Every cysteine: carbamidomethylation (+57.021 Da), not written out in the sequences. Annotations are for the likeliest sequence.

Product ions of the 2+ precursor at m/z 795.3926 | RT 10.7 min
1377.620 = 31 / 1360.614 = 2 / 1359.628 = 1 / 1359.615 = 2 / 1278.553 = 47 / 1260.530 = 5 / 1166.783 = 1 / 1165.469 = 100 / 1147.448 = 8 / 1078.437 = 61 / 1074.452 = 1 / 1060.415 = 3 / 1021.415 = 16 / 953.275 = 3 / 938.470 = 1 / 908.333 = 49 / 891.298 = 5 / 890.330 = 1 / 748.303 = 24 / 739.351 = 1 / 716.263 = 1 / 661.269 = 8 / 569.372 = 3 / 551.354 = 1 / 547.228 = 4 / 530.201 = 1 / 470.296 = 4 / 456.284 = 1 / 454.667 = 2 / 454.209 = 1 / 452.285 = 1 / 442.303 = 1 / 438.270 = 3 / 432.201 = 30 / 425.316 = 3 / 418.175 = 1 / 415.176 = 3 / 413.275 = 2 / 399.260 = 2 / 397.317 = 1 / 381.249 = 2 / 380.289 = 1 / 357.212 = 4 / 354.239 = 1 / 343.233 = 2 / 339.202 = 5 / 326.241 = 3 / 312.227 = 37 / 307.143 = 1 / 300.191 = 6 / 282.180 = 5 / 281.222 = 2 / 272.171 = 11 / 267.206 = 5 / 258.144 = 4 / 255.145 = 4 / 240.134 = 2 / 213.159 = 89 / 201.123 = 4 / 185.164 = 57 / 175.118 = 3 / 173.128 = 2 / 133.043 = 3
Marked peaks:
175.118,y1+ +R
272.171,y2+ +P
432.201,y3+ +C
547.228,y4+ +D
661.269,y5+ +N
748.303,y6+ +S
908.333,y7+ +C
454.667,y7++
1021.415,y8+ +L
1078.437,y9+ +G
1165.469,y10+ +S
1278.553,y11+ +L
1377.620,y12+ +V
213.159,b2+ +VI
312.227,b3+ +V
255.145,y2-NH3+
415.176,y3-NH3+
530.201,y4-NH3+
890.330,y7-H2O+
891.298,y7-NH3+
1359.615,y12-H2O+
551.354,b6-H2O+
185.164,a2+
173.128,int(LS-CO)
201.123,int(LS)
240.134,int(LSG-H2O)
258.144,int(LSG)
282.180,int(VLS-H2O)
300.191,int(VLS)
326.241,int(IVL)
357.212,int(VLSG)
413.275,int(IVLS)
418.175,int(SGLC)
133.043,C(cam) immonium
1360.614,y12-H2O+ isotope
Ranked matches: {"VIVLSGLCSNDCPR": "99%"}
Precursor mass error: +0.3 ppm
Matched intensity: 90%
Backbone bonds with an ion: 12 of 13
Residues the ladder does not order: V1-I2

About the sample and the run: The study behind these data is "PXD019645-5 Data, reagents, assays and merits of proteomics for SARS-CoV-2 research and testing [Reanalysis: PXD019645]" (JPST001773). Digestion of the proteins employed trypsin. The mass spectrometer used for acquisition was Orbitrap Fusion Lumos.